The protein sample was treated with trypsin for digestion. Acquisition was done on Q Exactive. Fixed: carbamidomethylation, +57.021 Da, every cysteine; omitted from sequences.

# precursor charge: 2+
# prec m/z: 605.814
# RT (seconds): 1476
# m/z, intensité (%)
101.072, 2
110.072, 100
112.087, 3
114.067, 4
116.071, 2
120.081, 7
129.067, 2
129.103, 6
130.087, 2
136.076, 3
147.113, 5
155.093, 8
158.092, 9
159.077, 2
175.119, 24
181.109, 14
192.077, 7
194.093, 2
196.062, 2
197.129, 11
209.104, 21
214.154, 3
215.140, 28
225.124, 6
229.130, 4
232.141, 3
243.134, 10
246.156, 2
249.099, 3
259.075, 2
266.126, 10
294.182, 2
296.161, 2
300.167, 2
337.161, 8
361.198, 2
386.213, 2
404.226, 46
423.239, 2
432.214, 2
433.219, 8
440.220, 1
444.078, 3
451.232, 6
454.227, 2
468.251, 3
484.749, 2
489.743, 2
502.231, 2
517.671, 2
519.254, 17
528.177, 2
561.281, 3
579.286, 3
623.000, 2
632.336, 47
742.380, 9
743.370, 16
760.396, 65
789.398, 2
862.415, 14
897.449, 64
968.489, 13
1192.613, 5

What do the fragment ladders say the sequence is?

Neutral precursor mass: 1209.613 Da, from m/z 605.814 at charge 2+.

y ladder as read from the C-terminus, with water plus a proton (19.018) as the base:
y1 175.119: +156.101 = R
y2 246.156: +71.037 = A
y4 404.226: +158.070 = tentatively A + S, or G + T, order unknown
y5 519.254: +115.028 = D
y6 632.336: +113.082 = L/I
y7 760.396: +128.060 = Q
y8 897.449: +137.053 = H
y9 968.489: +71.040 = A
Going from the last y ion to the whole peptide (MH+): 242.13 = tentatively E + L/I, or K + N, order unknown

b ladder from the N-terminus, baseline proton = 1.007:
b2 243.134: +242.127 = tentatively E + L/I, or K + N, order unknown
b4 451.232: +208.098 = tentatively A + H, order unknown
b5 579.286: +128.054 = Q

These steps get as far as (242.127 Da)AHQLD(158.070 Da)AR, leaving the gaps open. I and L are not distinguished.

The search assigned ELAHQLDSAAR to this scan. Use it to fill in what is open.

- EL: calculated 242.127, observed 242.127
- SA: calculated 158.069, observed 158.070
Calculated mass 1209.610 Da; observed 1209.613 Da.

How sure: 99%
Matched peaks: [(101.072, "immonium Q"), (110.072, "immonium H"), (112.087, "immonium R-NH3"), (158.092, "y1-NH3"), (159.077, "internal-SA"), (175.119, "y1"), (181.109, "internal-AH-CO"), (209.104, "internal-AH"), (215.140, "a2"), (225.124, "b2-H2O"), (229.130, "y2-NH3"), (243.134, "b2"), (246.156, "y2"), (266.126, "internal-HQ"), (296.161, "b3-H2O"), (300.167, "y3-NH3"), (337.161, "internal-AHQ"), (386.213, "y4-H2O"), (404.226, "y4"), (423.239, "a4"), (433.219, "b4-H2O"), (440.220, "y8-H2O 2+"), (451.232, "b4"), (484.749, "y9 2+"), (502.231, "y5-NH3"), (519.254, "y5"), (561.281, "b5-H2O"), (579.286, "b5"), (632.336, "y6"), (742.380, "y7-H2O"), (743.370, "y7-NH3"), (760.396, "y7"), (789.398, "b7-H2O"), (897.449, "y8"), (968.489, "y9")]